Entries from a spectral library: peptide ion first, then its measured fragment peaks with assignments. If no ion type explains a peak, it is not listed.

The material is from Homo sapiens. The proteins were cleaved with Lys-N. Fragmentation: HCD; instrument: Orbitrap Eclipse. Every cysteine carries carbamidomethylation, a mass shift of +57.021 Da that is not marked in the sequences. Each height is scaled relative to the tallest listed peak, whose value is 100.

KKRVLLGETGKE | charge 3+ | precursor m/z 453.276
Mz 129.10 Int 100 = b2(2+)
Mz 130.05 Int 11 = y1-H2O
Mz 148.06 Int 30 = y1
Mz 186.12 Int 21 = internal GK
Mz 369.77 Int 14 = b6(2+)
Mz 434.22 Int 13 = y4
Mz 447.60 Int 18 = p-NH3(3+)
Mz 541.84 Int 18 = b10(2+)
Mz 615.37 Int 8 = y11(2+)
Mz 620.29 Int 22 = y6
Match confidence: almost certain, 99%

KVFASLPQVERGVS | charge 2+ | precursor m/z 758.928
Mz 120.08 Int 11 = F immonium
Mz 436.23 Int 5 = y8(2+)
Mz 628.38 Int 7 = b6-H2O
Mz 646.39 Int 18 = b6
Mz 706.41 Int 7 = b13(2+)
Mz 750.42 Int 12 = p-NH3(2+)
Mz 871.46 Int 100 = y8
Mz 984.55 Int 11 = y9
Mz 1071.58 Int 31 = y10
Mz 1142.61 Int 23 = y11
Mz 1289.68 Int 56 = y12
Mz 1388.76 Int 14 = y13
Match confidence: almost certain, 99%